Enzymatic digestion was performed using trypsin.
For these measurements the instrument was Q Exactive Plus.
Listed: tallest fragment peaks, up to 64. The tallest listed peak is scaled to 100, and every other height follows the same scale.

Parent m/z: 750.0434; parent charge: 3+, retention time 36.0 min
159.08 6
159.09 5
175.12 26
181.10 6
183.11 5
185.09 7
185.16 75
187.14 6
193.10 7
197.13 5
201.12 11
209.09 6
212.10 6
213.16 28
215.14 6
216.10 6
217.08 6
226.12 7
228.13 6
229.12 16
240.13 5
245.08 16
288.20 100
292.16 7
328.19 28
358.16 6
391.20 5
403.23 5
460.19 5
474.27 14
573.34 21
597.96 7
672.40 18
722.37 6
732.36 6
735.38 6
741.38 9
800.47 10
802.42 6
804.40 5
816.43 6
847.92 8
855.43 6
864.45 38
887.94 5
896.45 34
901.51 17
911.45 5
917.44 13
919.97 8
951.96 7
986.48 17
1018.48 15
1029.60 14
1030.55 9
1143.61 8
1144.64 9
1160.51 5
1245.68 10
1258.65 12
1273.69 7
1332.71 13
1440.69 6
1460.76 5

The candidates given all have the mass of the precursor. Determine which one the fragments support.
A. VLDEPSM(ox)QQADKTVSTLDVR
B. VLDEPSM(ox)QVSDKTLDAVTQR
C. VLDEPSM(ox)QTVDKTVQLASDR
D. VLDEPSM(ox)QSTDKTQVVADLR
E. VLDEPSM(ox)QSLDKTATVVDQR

VLDEPSM(ox)QSTDKTQVVADLR, candidate D. b and y ions matched: 9 for A, 9 for B, 9 for C, 20 for D and 10 for E.

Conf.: confident
Fragment assignments:
ion	m/z
y1+	175.12
internal PS	185.09
a2+	185.16
internal LD-CO	201.12
b2+	213.16
internal QS	216.10
internal TD	217.08
internal QV	228.13
internal LD	229.12
internal DE	245.08
y2+	288.20
b3+	328.19
y3+	403.23
internal PSM(ox)Q	460.19
y4+	474.27
y5+	573.34
y6+	672.40
y13-NH3++	722.37
y7+	800.47
y14++	804.40
y15++	847.92
y16-CH4SO++	864.45
b16++	887.94
y16++	896.45
y8+	901.51
y17-H2O++	951.96
y18-CH4SO++	986.48
y18++	1018.48
y9+	1029.60
y10+	1144.64
y11+	1245.68
y12+	1332.71
y13+	1460.76